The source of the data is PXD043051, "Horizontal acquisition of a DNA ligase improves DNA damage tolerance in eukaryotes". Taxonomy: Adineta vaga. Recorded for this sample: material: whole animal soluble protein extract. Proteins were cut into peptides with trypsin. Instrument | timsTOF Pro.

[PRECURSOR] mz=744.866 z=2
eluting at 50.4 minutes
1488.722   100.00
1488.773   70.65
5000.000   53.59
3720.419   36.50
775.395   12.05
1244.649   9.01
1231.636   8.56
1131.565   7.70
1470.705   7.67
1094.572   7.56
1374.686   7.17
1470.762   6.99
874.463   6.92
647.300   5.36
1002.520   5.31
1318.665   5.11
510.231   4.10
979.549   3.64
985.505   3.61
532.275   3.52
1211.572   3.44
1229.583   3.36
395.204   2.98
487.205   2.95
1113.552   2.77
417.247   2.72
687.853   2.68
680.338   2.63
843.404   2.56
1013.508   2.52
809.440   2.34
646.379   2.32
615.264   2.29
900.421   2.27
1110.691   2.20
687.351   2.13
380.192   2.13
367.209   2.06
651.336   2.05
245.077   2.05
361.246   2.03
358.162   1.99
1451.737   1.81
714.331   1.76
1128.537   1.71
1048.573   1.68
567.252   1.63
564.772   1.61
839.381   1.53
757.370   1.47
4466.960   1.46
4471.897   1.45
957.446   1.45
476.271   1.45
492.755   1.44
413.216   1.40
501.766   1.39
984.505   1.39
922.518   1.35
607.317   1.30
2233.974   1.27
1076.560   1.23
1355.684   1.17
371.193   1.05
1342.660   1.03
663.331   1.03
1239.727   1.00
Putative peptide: DELEQVKDDLER 99%
Molecular formula: C61H101N17O26; Monoisotopic mass: 1487.7104 Da; Backbone bonds with an ion: 9 of 11; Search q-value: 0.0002; Neutral mass: 1487.717 Da; Order not shown by the fragments: L10-R12
Peak identities: y(3) 417.25; y(4) 532.28; y(5) 647.30; y(6) 775.40; y(7) 874.46; y(8) 1002.52; y(8)²⁺ 501.77; y(9) 1131.57; y(10) 1244.65; y(11)²⁺ 687.35; b(2) 245.08; b(3) 358.16; b(4) 487.21; b(5) 615.26; b(6) 714.33; b(8) 957.45; y(8)-H2O 984.51; y(8)-NH3 985.51; y(8)-H2O²⁺ 492.76; y(9)-H2O 1113.55; y(11)-H2O 1355.68; parent 1488.72; y(11)²⁺ M+1 687.85